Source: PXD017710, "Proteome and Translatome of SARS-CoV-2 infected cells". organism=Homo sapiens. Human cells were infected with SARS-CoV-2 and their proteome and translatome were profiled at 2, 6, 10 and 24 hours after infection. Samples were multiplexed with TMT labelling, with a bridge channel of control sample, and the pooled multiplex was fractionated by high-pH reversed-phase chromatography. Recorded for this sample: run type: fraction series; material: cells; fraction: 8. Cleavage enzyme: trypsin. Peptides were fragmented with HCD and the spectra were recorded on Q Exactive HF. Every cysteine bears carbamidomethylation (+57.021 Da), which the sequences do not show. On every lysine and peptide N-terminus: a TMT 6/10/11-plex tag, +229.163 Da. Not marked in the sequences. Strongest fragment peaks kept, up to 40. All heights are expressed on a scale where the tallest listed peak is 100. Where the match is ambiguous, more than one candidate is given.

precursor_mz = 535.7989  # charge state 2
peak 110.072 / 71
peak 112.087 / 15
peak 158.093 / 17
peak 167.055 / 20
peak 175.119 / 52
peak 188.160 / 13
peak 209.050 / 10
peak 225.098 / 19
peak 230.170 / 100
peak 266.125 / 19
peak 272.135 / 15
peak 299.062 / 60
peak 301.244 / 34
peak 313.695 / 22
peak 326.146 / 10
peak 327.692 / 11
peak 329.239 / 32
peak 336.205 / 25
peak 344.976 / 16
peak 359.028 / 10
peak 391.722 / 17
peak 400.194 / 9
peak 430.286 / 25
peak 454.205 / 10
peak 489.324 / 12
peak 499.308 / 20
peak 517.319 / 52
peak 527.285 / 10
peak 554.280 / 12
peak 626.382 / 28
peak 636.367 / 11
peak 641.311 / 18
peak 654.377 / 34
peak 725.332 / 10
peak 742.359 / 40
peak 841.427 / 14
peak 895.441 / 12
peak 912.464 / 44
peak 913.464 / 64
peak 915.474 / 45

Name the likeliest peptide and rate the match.
VTSHQNR
Estimated probability: 0.99

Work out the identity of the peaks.
* 175.119 = y1
* 554.280 = y4
* 641.311 = y5
* 742.359 = y6
* 329.239 = b1
* 430.286 = b2
* 517.319 = b3
* 654.377 = b4
* 327.692 = b4^2+
* 391.722 = b5^2+
* 158.093 = y1-17
* 272.135 = y2-17
* 400.194 = y3-17
* 725.332 = y6-17
* 499.308 = b3-18
* 636.367 = b4-18
* 301.244 = a1
* 489.324 = a3
* 626.382 = a4
* 527.285 = precursor-17^2+
* 225.098 = int. SH
* 266.125 = int. HQ
* 326.146 = int. TSH
* 454.205 = int. TSHQ
* 110.072 = Imm-H
* 112.087 = Imm-R-17
* 230.170 = tag ion